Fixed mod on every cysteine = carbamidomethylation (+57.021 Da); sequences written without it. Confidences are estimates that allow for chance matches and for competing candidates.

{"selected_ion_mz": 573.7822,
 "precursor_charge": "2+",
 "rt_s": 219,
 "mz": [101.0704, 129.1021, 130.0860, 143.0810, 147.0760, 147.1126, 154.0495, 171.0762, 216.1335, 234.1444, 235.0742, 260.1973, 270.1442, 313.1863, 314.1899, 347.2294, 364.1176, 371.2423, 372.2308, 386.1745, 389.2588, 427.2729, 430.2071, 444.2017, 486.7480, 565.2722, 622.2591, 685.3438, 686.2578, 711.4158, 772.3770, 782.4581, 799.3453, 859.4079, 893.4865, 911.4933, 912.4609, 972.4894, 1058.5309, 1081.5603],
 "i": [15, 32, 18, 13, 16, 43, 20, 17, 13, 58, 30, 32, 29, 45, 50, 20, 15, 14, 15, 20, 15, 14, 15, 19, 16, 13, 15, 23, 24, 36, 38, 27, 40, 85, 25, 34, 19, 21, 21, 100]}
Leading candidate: SSLSSLQCHK (99%)
PTMs: only the fixed ones; Chemical formula: C46H79N15O17S; Theoretical neutral mass: 1145.5499 Da; Share of listed intensity explained: 34%; Backbone bonds with an ion: 6 of 9; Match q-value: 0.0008; Stretches of unproven order: L6-Q7, C8-H9
Peak identities:
* 859.4079 = y7
* 147.1126 = y1
* 772.3770 = y6
* 129.1021 = y1-H2O
* 270.1442 = b3-H2O
* 685.3438 = y5
* 972.4894 = y8
* 444.2017 = y3
* 130.0860 = y1-NH3
* 486.7480 = y8^2+
* 147.0760 = a2
* 430.2071 = y7^2+
* 101.0704 = imm Q
* 565.2722 = p-NH3^2+

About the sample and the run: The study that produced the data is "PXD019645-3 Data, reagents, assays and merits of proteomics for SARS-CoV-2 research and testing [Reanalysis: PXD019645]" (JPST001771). Recorded for this sample: material: cells. Digest: trypsin. The mass spectrometer was Orbitrap Fusion Lumos.